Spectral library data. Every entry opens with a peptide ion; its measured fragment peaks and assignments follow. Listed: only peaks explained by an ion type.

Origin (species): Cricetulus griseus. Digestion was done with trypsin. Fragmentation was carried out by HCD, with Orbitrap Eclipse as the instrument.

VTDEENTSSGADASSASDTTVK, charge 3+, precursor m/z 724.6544
173.129 : 999 (a2), 201.124 : 284 (b2), 244.093 : 26 (internal GAD), 316.151 : 118 (b3),
331.126 : 30 (internal SGAD), 448.277 : 31 (y4), 650.337 : 105 (y6), 688.279 : 25 (b6),
721.374 : 97 (y7), 789.329 : 35 (b7), 808.406 : 145 (y8), 895.438 : 176 (y9),
966.476 : 48 (y10), 1081.503 : 50 (y11), 1206.476 : 26 (b12)
Reliability: 99%

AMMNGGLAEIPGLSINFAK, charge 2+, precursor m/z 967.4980
175.090 : 34 (a2), 203.085 : 60 (b2), 218.150 : 22 (y2), 229.093 : 23 (internal NGG),
448.169 : 24 (b4), 479.262 : 88 (y4), 488.165 : 26 (b5-NH3), 545.186 : 52 (b6-NH3),
592.347 : 23 (y5), 647.301 : 26 (a7), 658.270 : 50 (b7-NH3), 675.297 : 31 (b7),
679.379 : 85 (y6), 729.307 : 41 (b8-NH3), 746.332 : 22 (b8), 849.485 : 39 (y8),
858.352 : 50 (b9-NH3), 875.377 : 71 (b9), 928.527 : 22 (y9-H2O), 929.514 : 41 (y9-NH3),
946.537 : 999 (y9), 958.986 : 23 (p-NH3++), 971.435 : 22 (b10-NH3), 988.461 : 45 (b10),
1059.621 : 215 (y10), 1170.651 : 22 (y11-H2O), 1188.665 : 173 (y11), 1259.702 : 294 (y12),
1372.784 : 65 (y13), 1429.806 : 62 (y14), 1486.828 : 77 (y15), 1600.870 : 27 (y16)
Reliability: 99%

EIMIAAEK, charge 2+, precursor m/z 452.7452
102.055 : 46 (a1), 104.053 : 376 (immonium M), 115.087 : 17 (internal AA-CO), 129.102 : 125 (y1-H2O),
130.086 : 87 (y1-NH3), 143.082 : 50 (internal AA), 147.113 : 165 (y1), 185.129 : 35 (internal IA),
201.087 : 28 (internal AE), 215.139 : 656 (a2), 217.137 : 253 (internal IM-CO), 225.124 : 67 (b2-H2O),
243.134 : 130 (b2), 245.132 : 89 (internal IM), 256.166 : 38 (internal IAA), 258.145 : 164 (y2-H2O),
266.161 : 15 (y5++), 272.125 : 53 (internal AAE), 276.156 : 185 (y2), 316.169 : 91 (internal MIA),
331.681 : 44 (y6++), 347.193 : 281 (y3), 356.164 : 173 (b3-H2O), 385.209 : 42 (internal IAAE),
387.207 : 46 (internal MIAA), 400.220 : 22 (y4-H2O), 418.230 : 999 (y4), 469.248 : 37 (b4-H2O),
531.315 : 539 (y5), 662.354 : 671 (y6), 775.439 : 16 (y7)
Reliability: 99%